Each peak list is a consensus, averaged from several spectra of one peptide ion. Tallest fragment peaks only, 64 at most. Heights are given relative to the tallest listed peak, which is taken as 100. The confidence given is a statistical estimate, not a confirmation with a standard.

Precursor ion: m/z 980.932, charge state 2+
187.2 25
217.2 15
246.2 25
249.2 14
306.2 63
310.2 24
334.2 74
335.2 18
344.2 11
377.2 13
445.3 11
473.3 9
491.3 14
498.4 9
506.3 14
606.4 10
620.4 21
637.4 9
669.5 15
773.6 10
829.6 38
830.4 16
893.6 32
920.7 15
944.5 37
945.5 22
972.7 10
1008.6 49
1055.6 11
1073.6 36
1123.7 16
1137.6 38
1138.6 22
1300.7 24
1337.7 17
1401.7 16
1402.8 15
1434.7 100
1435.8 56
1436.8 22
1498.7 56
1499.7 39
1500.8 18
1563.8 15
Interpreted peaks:
- 334.2: b2
- 306.2: a2
- 1498.7: y12
- 1008.6: y8
- 1499.7: y12 13C
- 1137.6: y9
- 893.6: y7
- 246.2: y2
- 1300.7: y10
- 1138.6: y9 13C
- 620.4: y5
- 1401.7: y11
- 1402.8: y11 13C
- 506.3: y4
- 445.3: b3-H2O
Candidate sequences:
  FWEPTYEDC[Carbamidomethyl]LNM[Oxidation]IAR	0.99
Mods: carbamidomethylation on C9 and oxidation on M12
Elemental formula: C87H125N21O27S2
Calculated monoisotopic mass: 1959.8495 Da
Bonds covered: 10 of 14
Residues the ladder does not order: F1-W2, C9-L10, M12-I13, A14-R15

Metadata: Sample source (organism): Zea mays. Which fragmentation method? HCD. MS2 resolution: low (0.5 m/z tolerance).